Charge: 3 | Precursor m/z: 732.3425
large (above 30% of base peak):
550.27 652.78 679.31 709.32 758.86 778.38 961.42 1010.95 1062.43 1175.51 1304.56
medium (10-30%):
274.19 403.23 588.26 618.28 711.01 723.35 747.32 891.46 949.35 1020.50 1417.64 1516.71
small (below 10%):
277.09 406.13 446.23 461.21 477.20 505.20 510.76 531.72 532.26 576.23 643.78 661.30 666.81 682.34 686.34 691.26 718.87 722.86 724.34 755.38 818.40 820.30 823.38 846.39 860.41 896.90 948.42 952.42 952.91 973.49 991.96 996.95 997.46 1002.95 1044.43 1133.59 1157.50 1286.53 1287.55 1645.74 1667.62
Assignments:
274.19 y2
403.23 y3
550.27 y4
679.31 y5
778.38 y6
891.46 y7
446.23 y7^2
1020.50 y8
510.76 y8^2
1133.59 y9
461.21 b4
576.23 b5
691.26 b6
820.30 b7
949.35 b8
1062.43 b9
1175.51 b10
1304.56 b11
1417.64 b12
1516.71 b13
1645.74 b14
532.26 y4-18
661.30 y5-18
1044.43 b9-18
1157.50 b10-18
711.01 parent-64^3
277.09 int(EM[Oxidation])
406.13 int(EM[Oxidation]E)
505.20 int(VEM[Oxidation]E)
Assignment: VDM[Oxidation]VDDEELLELVEM[Oxidation]EVR, 99%
Modified residues: oxidation on M3 and oxidation on M15; Monoisotopic mass: 2194.0021 Da; Share of listed intensity explained: 58%; Bonds covered: 13 of 17; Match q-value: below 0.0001; Measured neutral mass: 2194.006 Da; Order taken from the database: V1-V4, V17-R18

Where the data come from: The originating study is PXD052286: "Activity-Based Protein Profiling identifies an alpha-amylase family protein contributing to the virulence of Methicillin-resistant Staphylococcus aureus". Organism of origin: Staphylococcus aureus. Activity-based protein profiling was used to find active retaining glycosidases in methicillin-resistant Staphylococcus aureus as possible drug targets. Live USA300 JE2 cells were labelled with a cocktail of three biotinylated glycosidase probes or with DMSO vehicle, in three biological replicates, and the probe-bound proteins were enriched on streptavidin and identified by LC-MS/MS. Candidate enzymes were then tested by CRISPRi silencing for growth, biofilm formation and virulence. Recorded for this sample: strain: USA300 JE2; material: cells; medium: tryptic soy agar with 100 mM MgCl2; time: 24 h growth; extract: streptavidin enrichment of probe-labelled proteins. The protease used was trypsin. Fragmentation: CID; instrument: LTQ Orbitrap.